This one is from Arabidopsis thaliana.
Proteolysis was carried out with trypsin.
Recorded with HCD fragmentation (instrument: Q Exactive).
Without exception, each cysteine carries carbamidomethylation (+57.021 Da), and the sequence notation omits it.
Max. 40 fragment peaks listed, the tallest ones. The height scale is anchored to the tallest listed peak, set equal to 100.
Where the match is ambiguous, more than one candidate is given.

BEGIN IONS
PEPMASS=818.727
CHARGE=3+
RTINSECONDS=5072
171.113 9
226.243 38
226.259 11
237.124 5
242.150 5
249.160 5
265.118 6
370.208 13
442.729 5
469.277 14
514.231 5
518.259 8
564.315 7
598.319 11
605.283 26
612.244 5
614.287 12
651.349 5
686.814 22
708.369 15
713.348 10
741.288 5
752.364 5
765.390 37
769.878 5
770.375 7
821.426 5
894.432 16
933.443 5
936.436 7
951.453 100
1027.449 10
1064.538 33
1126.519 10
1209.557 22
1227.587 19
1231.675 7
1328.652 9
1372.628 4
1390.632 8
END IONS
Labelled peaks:
m/z 564.32: y5
m/z 651.35: y6 +S
m/z 708.37: y7 +G
m/z 765.39: y8 +G
m/z 894.43: y9 +E
m/z 951.45: y10 +G
m/z 1064.54: y11 +I
m/z 1328.65: y13 +TY
m/z 171.11: b2 +VA
m/z 242.15: b3 +A
m/z 370.21: b4 +Q
m/z 469.28: b5 +V
m/z 598.32: b6 +E
m/z 713.35: b7 +D
m/z 770.38: b8 +G
m/z 1027.45: b10 +PC
m/z 1126.52: b11 +V
m/z 1390.63: b13 +TY
m/z 933.44: y10-H2O
m/z 752.36: b8-H2O
m/z 1209.56: b12-H2O
m/z 1372.63: b13-H2O
m/z 1227.59: precursor 2+
m/z 237.12: internal-TY-CO
m/z 265.12: internal-TY
Putative peptide: VAAQVEDGPCVTYIGEGGSGNFVK
Match probability: 99%
Intensity explained: 70% | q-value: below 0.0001 | Observed mass: 2453.159 Da